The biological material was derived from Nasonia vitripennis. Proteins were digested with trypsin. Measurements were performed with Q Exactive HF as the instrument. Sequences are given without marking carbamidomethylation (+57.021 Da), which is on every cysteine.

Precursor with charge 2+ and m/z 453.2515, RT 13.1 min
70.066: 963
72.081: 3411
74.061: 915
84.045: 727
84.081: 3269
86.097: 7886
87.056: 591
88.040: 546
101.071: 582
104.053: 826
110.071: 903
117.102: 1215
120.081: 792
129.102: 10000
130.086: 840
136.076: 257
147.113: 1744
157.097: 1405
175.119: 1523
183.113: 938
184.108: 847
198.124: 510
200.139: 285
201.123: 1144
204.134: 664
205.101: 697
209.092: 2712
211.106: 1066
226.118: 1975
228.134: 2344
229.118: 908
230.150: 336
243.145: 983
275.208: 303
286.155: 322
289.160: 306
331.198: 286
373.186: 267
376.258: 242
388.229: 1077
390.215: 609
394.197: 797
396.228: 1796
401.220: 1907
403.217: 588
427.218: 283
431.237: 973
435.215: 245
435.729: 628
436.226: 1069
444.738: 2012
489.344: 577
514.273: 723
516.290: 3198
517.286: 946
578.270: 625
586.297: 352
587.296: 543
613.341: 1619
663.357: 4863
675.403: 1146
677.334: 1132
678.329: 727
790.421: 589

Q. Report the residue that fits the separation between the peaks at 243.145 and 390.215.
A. The interval measures 147.070 and matches phenylalanine (F), residue mass 147.068.

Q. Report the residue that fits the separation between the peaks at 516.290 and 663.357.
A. The observed gap, 147.067, agrees with the residue mass of phenylalanine (F), 147.068.

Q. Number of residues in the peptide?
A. It contains 7 residues.

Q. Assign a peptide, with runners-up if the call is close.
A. NKFQVNR
Certainty: 99%
Alternative assignments: none close

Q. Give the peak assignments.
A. 175.12 y(1), 289.16 y(2), 388.23 y(3), 516.29 y(4), 663.36 y(5), 396.23 y(6)^2, 243.15 b(2), 390.22 b(3), 226.12 b(2)-NH3, 373.19 b(3)-NH3, 87.06 a(1), 444.74 p-NH3^2, 72.08 Imm-V, 84.05 Imm-Q-NH3, 84.08 Imm-K-NH3, 101.07 Imm-Q, 120.08 Imm-F

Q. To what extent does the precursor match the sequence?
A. Calculation gives m/z 453.2512, hence an error of +0.6 ppm.